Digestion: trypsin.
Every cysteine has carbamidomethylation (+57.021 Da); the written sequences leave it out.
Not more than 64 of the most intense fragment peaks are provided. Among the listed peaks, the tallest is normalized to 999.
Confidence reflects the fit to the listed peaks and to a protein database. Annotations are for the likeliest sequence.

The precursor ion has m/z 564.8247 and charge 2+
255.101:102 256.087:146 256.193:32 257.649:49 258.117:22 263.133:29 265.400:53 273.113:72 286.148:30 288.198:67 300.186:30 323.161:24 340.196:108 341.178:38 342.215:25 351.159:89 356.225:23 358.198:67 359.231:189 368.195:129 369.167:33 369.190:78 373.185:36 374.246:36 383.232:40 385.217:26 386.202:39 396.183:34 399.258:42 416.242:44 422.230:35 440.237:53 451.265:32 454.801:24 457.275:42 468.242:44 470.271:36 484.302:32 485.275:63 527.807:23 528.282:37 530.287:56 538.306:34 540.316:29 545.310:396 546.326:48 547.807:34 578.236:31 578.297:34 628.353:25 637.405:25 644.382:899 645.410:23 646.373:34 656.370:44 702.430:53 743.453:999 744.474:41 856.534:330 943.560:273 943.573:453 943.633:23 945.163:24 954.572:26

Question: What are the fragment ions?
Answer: y2 = 288.20 | y3 = 359.23 | y4 = 545.31 | y5 = 644.38 | y6 = 743.45 | y7 = 856.53 | y8 = 943.57 | b3 = 273.11 | b4 = 386.20 | b5 = 485.28 | y3-NH3 = 342.22 | y4-NH3 = 528.28 | y9-NH3++ = 527.81 | b3-NH3 = 256.09 | b4-H2O = 368.20 | b5-NH3 = 468.24 | a5 = 457.28 | int SLVV = 399.26 | int VWAI = 470.27

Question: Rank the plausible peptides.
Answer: GQSLVVWAIR (prob. 99%)

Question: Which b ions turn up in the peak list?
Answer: b3, b4 and b5.

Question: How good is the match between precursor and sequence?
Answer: m/z (calc) = 564.8298; error = -9.1 ppm.